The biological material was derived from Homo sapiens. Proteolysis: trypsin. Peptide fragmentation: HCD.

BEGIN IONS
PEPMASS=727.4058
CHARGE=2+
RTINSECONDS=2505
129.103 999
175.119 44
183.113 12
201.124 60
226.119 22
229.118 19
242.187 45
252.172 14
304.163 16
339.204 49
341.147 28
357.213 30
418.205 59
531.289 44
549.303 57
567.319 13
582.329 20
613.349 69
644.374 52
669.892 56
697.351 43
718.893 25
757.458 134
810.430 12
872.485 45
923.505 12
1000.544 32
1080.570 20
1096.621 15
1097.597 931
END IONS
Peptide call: DLKPQN(+0.98)LLINER [0.99]
Chemical formula: C63H108N18O21 | Calculated mass: 1452.7936 Da | Error: +2.3 ppm | Intensity explained: 65% | Cleavages seen: 11 of 11 | Precursor neutral mass: 1452.797 Da | Residues whose order the peaks leave open: none
Fragment matches:
- 175.119: y1
- 201.124: a2
- 226.119: int(PQ)
- 229.118: b2
- 242.187: int(LK)
- 304.163: y2
- 339.204: b3-H2O
- 341.147: int(PQN(+0.98))
- 357.213: b3
- 418.205: y3
- 531.289: y4
- 549.303: y9++
- 567.319: b10-NH3++
- 582.329: b5
- 613.349: y10++
- 644.374: y5
- 669.892: y11++
- 697.351: b6
- 718.893: p-NH3++
- 757.458: y6
- 810.430: b7
- 872.485: y7
- 1000.544: y8
- 1080.570: y9-NH3
- 1097.597: y9